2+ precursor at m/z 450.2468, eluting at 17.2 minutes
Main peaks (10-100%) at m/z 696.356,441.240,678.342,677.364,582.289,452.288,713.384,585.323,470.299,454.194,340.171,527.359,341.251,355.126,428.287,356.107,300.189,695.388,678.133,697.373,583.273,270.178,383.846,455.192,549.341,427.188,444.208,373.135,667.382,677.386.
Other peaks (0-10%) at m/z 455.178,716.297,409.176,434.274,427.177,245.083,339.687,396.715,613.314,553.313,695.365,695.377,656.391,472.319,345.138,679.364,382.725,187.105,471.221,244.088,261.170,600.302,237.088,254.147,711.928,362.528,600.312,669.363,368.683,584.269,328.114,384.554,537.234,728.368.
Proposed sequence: QDEVKLPA
Match confidence: 99%
Other possibilities: nothing close
Mods: none
Elemental formula: C39H66N10O14
Monoisotopic mass: 898.4760 Da
Matched intensity: 48%
Bonds covered: 5 of 7
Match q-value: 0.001
Protein's organism: Mus musculus
Assignments: 187.105: y(2), 300.189: y(3), 428.287: y(4), 527.359: y(5), 656.391: y(6), 244.088: b(2), 373.135: b(3), 600.302: b(5), 713.384: b(6), 355.126: b(3)-H2O, 356.107: b(3)-NH3, 454.194: b(4)-H2O, 455.178: b(4)-NH3, 582.289: b(5)-H2O, 583.273: b(5)-NH3, 695.377: b(6)-H2O, 696.356: b(6)-NH3, 396.715: b(7)-H2O 2+, 345.138: a(3), 441.240: p-H2O 2+, 470.299: int(EVKL)

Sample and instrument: Source organism: Mus musculus. Experimental condition: material: muscle; extract: endogenous peptide extract. No digest: the peptides were measured without adding a protease. Acquired on timsTOF HT.